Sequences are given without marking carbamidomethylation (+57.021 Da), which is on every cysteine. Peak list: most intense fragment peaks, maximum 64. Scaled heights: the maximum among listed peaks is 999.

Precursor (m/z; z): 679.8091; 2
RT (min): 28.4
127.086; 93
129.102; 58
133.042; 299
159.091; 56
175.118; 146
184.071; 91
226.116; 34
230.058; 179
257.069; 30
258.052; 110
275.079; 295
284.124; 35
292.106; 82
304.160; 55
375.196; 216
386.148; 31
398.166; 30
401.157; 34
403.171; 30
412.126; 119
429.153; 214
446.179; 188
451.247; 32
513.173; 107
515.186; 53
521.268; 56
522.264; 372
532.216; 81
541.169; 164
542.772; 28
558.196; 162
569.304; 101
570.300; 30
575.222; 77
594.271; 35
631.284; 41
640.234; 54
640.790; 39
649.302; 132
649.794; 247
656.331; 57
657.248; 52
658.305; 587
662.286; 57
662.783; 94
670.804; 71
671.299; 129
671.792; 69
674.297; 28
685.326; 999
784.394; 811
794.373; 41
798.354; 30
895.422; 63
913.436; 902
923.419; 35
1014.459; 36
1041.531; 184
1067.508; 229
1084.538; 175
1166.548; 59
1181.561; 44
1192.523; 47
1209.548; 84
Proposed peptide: CNK(+43.01)EVYFAER
Chance of being right: 90%
Elemental formula: C58H87N17O19S
Theoretical neutral mass: 1357.6085 Da
Share of listed intensity explained: 62%
Bond coverage: 8 of 9
Protein match: Cysteine-rich protein 1 (CRIP1, P50238)
Residues: 7-16
Order taken from the database: C1-N2
Peak labels: 133.042 (a1), 175.118 (y1), 257.069 (b2-18), 258.052 (b2-17), 275.079 (b2), 304.160 (y2), 375.196 (y3), 429.153 (b3-17), 446.179 (b3), 522.264 (y4), 542.772 (y8^2), 558.196 (b4-17), 575.222 (b4), 670.804 (p-18^2), 671.299 (p-17^2), 685.326 (y5), 784.394 (y6), 895.422 (y7-18), 913.436 (y7), 1067.508 (y8-17), 1084.538 (y8), 1181.561 (y9-17)

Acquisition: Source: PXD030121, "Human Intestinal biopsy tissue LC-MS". The biological source of the sample is Homo sapiens. Conditions of this sample: material: colon biopsy tissue; clinical group: severe ulcerative colitis; treatment: none (no infliximab history). The sample was digested using trypsin. Measured on Orbitrap Exploris 480 (HCD).